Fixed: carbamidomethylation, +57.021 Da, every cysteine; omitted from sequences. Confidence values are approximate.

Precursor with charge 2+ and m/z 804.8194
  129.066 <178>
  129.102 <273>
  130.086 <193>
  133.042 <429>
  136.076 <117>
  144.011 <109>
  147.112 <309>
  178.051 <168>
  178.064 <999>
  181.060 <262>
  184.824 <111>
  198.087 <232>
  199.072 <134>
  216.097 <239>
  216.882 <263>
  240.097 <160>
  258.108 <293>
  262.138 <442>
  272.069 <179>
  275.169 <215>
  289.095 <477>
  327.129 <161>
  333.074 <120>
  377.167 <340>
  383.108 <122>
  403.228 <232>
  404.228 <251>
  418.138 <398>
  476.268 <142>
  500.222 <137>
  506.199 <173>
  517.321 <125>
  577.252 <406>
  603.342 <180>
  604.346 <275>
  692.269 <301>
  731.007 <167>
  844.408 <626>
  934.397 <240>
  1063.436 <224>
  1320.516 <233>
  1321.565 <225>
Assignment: CQEQEELDAEDDK
Posterior probability: 0.99
Chemical formula: C62H97N17O31S
Monoisotopic mass: 1607.6257 Da
Mass error: -0.9 ppm
Bond coverage: 9 of 12
Organism: Rattus norvegicus
Measured neutral mass: 1607.624 Da
What each peak is: y1 147.112 | y2 262.138 | y3 377.167 | y5 577.252 | y6 692.269 | y8 934.397 | y9 1063.436 | b2 289.095 | b3 418.138 | y1-H2O 129.102 | y1-NH3 130.086 | b2-NH3 272.069 | a1 133.042

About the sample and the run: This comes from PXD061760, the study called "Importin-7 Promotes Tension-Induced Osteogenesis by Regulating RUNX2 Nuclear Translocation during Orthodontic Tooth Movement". Derived from Rattus norvegicus. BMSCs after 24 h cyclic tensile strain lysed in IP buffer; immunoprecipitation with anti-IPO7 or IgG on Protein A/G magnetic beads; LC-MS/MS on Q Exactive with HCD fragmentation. Digested with trypsin. MS/MS acquired on Q Exactive. These are deconvoluted peaks, so an ion of higher charge, the precursor included, can appear at its 1+ m/z.